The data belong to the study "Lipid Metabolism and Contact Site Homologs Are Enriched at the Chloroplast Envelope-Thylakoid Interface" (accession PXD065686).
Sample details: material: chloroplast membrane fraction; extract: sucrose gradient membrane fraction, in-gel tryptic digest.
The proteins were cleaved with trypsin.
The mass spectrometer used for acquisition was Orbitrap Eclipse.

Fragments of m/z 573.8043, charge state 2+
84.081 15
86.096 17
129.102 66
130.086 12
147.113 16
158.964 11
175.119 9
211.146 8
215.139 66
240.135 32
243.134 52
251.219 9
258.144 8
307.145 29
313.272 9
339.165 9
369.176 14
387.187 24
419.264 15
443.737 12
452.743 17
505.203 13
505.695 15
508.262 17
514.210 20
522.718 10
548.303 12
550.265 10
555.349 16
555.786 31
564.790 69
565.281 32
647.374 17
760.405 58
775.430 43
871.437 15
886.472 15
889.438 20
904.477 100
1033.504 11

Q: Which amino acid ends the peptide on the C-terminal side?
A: Lysine [K].

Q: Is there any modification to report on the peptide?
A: No modification to report.

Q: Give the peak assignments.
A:
  147.113 y1 +K
  419.264 y4 +SGK
  548.303 y5 +E
  647.374 y6 +V
  775.430 y8 +GA
  904.477 y9 +E
  452.743 y9(2+)
  1033.504 y10 +E
  243.134 b2 +LE
  129.102 y1-18
  130.086 y1-17
  886.472 y9-18
  443.737 y9-18(2+)
  508.262 y10-18(2+)
  215.139 a2
  564.790 p-18(2+)
  565.281 p-17(2+)
  387.187 int AVES
  84.081 immonium K-17
  86.096 immonium L/I

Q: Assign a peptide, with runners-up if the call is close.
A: LEEGAVESGKK
Probability: 99%
Competing matches: n/a

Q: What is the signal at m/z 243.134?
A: The peak at m/z 243.134 comes from b2, that is, the first 2 residues (LE), charge 1+.

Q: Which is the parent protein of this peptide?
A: prolycopene isomerase (KIW84_062501, A0A9D4W8L5, Pisum sativum), residues 93 to 103.

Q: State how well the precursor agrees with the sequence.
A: The calculated m/z comes out at 573.8037, for an error of +1.1 ppm.

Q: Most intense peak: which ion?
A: Peak m/z 904.477 -> y9: the last 9 residues (EGAVESGKK), charge 1+.